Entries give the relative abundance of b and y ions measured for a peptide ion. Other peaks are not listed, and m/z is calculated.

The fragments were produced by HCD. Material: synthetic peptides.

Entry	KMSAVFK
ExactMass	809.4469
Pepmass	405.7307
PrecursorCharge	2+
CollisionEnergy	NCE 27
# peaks
147.113 66.64 <y1>
259.144 1.52 <b5²⁺>
260.143 6.06 <b2>
294.181 71.19 <y2>
347.175 3.03 <b3>
393.250 9.09 <y3>
418.212 3.03 <b4>
464.287 9.09 <y4>
517.280 21.21 <b5>
551.319 78.77 <y5>
664.349 28.77 <b6>
682.359 100.00 <y6>
//

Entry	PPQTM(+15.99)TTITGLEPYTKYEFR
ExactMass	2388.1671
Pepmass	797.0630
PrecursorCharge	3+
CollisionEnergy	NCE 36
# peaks
175.119 22.00 <y1>
226.119 10.00 <y3²⁺>
322.187 31.01 <y2>
323.171 8.00 <b3>
371.698 4.00 <y5²⁺>
422.222 3.00 <y6²⁺>
424.219 9.00 <b4>
451.230 8.00 <y3>
503.753 5.00 <y7²⁺>
552.280 18.99 <y8²⁺>
571.254 6.00 <b5>
614.293 25.00 <y4>
672.302 7.00 <b6>
742.388 18.99 <y5>
773.350 22.00 <b7>
843.436 43.99 <y6>
859.443 3.00 <y14²⁺>
886.434 10.00 <b8>
987.482 4.00 <b9>
1006.499 20.00 <y7>
1044.503 15.00 <b10>
1103.552 100.00 <y8>
1157.587 3.00 <b11>
1232.595 15.00 <y9>
1286.630 3.00 <b12>
1402.700 5.00 <y11>
1503.748 5.00 <y12>
//

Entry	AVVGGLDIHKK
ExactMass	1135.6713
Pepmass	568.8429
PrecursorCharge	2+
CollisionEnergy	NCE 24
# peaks
147.113 5.00 <y1>
171.113 27.00 <b2>
270.181 9.00 <b3>
275.208 6.00 <y2>
327.203 3.00 <b4>
384.224 1.00 <b5>
405.745 1.00 <y7²⁺>
412.267 4.00 <y3>
434.256 13.00 <y8²⁺>
483.790 100.00 <y9²⁺>
497.308 2.00 <b6>
525.351 6.00 <y4>
533.324 7.00 <y10²⁺>
612.335 5.00 <b7>
640.378 6.00 <y5>
725.419 2.00 <b8>
753.462 4.00 <y6>
810.483 12.00 <y7>
862.478 6.00 <b9>
867.505 50.00 <y8>
966.573 39.99 <y9>
990.573 8.00 <b10>
//

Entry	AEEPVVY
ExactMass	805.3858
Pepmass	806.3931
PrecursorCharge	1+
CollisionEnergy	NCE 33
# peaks
182.081 12.00 <y1>
201.087 100.00 <b2>
281.150 83.01 <y2>
330.130 52.00 <b3>
427.182 36.01 <b4>
477.271 91.02 <y4>
526.251 62.99 <b5>
625.319 25.00 <b6>
//

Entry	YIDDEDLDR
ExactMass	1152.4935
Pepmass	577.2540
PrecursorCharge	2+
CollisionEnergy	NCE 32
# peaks
175.119 15.00 <y1>
277.155 8.00 <b2>
290.146 2.00 <y2>
392.182 2.00 <b3>
403.230 12.00 <y3>
518.257 7.00 <y4>
647.299 15.00 <y5>
762.326 18.01 <y6>
877.353 100.00 <y7>
990.437 12.00 <y8>
//